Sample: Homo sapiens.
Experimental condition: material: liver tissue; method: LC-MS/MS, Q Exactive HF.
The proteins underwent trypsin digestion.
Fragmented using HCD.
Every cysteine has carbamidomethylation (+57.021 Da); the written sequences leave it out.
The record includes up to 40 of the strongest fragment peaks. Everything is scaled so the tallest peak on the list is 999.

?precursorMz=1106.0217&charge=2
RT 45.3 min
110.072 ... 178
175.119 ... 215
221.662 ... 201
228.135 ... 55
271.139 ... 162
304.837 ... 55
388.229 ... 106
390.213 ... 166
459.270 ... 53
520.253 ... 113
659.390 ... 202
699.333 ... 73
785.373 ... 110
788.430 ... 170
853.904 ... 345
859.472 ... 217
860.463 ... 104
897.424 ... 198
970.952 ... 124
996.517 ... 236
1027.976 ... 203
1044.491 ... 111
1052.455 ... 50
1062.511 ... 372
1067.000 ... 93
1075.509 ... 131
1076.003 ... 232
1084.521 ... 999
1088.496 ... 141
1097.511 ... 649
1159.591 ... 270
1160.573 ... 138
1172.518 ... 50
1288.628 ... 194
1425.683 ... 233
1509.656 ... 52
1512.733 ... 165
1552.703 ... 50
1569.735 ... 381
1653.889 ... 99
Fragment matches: y1 +R 175.119; y3 +NV 388.229; y4 +A 459.270; y6 +SI 659.390; y7 +E 788.430; y8 +A 859.472; y9 +H 996.517; y10 +Y 1159.591; y11 +E 1288.628; y12 +H 1425.683; y13 +S 1512.733; y14 +G 1569.735; y14(2+) 785.373; y15(2+) +H 853.904; y16(2+) +S 897.424; y17(2+) +F 970.952; y18(2+) +N 1027.976; b2 +(+43.01)-LN 271.139; b6 699.333; b9 +SHE 1052.455; y14-NH3 1552.703; a3 390.213; precursor-NH3(2+) 1097.511; immonium H 110.072
Peptide call: (+43.01)-LNFSHGSHEYHAESIANVR, 0.99
Modified residues: carbamylation on the N-terminus
Monoisotopic mass: 2210.0253 Da
Precursor error: +1.6 ppm
Explained intensity: 62%
Bond coverage: 16 of 18
Protein match: Pyruvate kinase PKLR (PKLR, P30613)
Protein positions: 117-135
Protein's organism: Homo sapiens
Observed mass: 2210.029 Da
Order taken from the database: S14-I15, N17-V18